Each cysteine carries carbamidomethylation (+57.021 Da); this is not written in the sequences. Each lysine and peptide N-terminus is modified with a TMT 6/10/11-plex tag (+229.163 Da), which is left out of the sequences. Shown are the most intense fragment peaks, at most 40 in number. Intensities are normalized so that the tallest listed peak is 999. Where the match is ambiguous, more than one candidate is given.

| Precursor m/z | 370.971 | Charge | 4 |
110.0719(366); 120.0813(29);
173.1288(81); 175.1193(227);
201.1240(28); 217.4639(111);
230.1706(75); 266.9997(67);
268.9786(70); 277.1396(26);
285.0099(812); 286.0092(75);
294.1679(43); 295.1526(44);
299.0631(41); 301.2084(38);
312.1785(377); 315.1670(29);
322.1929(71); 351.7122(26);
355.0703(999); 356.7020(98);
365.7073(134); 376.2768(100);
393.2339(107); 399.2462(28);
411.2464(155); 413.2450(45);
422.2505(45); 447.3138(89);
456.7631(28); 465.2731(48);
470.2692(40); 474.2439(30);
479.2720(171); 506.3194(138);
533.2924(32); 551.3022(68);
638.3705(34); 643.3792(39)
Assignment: YLHSLNIVHR [99%]
Modified residues: only the fixed ones; Formula: C65[13C]4H110N19[15N]O16; Calculated monoisotopic mass: 1479.8513 Da
Peak identities:
m/z 110.07: H immonium
m/z 173.13: internal SL-28
m/z 175.12: y1
m/z 201.12: internal SL
m/z 230.17: intact tag
m/z 294.17: y2-18
m/z 295.15: y2-17
m/z 312.18: y2
m/z 315.17: internal SLN
m/z 322.19: b3(2+)
m/z 356.70: b4-18(2+)
m/z 365.71: b4(2+)
m/z 393.23: b1
m/z 411.25: y3
m/z 413.25: b5-18(2+)
m/z 422.25: b5(2+)
m/z 470.27: b6-18(2+)
m/z 479.27: b6(2+)
m/z 506.32: b2
m/z 638.37: y5
m/z 643.38: b3

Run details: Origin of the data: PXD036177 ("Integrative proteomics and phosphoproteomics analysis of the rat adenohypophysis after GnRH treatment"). The origin of the sample is Rattus norvegicus. Recorded for this sample: material: adenohypophysis; multiplexed conditions: negative control and GnRH (gonadorelin) treated. Digestion of the proteins employed trypsin. Which instrument and fragmentation? Q Exactive HF and HCD.